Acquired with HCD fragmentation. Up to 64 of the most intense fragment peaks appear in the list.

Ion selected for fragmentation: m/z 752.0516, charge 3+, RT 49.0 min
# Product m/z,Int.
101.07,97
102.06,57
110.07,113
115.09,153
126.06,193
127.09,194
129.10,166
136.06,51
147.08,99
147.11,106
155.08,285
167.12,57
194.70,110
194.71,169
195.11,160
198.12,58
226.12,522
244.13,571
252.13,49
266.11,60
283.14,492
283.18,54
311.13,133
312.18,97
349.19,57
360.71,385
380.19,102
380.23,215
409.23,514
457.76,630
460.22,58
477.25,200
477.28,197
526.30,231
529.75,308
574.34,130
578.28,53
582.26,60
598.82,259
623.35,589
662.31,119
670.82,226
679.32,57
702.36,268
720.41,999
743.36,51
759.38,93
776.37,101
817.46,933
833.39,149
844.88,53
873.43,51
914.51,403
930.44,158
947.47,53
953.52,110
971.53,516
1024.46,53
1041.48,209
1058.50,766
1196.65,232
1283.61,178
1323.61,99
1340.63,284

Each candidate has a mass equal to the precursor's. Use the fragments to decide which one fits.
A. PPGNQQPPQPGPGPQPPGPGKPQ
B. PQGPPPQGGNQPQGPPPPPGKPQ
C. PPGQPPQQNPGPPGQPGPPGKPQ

PQGPPPQGGNQPQGPPPPPGKPQ, listed as B. Matched ions (b and y): 5 for A, 24 for B and 10 for C.

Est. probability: 0.99
Peaks accounted for:
| m/z | ion |
|---|---|
| 101.07 | immonium Q |
| 127.09 | int(GP-CO) |
| 147.08 | y1 |
| 155.08 | int(GP) |
| 167.12 | int(PP-CO) |
| 195.11 | int(PP) |
| 198.12 | a2 |
| 226.12 | b2 |
| 244.13 | y2 |
| 252.13 | int(GPP) |
| 266.11 | b3-NH3 |
| 283.14 | b3 |
| 283.18 | int(PGK) |
| 312.18 | y6^2+ |
| 349.19 | int(GPPP) |
| 360.71 | y7^2+ |
| 380.19 | b4 |
| 380.23 | int(PPGK) |
| 409.23 | y8^2+ |
| 457.76 | y9^2+ |
| 460.22 | b5-NH3 |
| 477.25 | b5 |
| 477.28 | int(PPPGK) |
| 526.30 | y5 |
| 574.34 | int(PPPPGK) |
| 582.26 | int(PQGGNQ) |
| 598.82 | y12^2+ |
| 623.35 | y6 |
| 702.36 | b7 |
| 720.41 | y7 |
| 759.38 | b8 |
| 817.46 | y8 |
| 914.51 | y9 |
| 930.44 | b10 |
| 971.53 | y10 |
| 1041.48 | b11-NH3 |
| 1058.50 | b11 |
| 1196.65 | y12 |
| 1283.61 | b13 |
| 1323.61 | b14-NH3 |
| 1340.63 | b14 |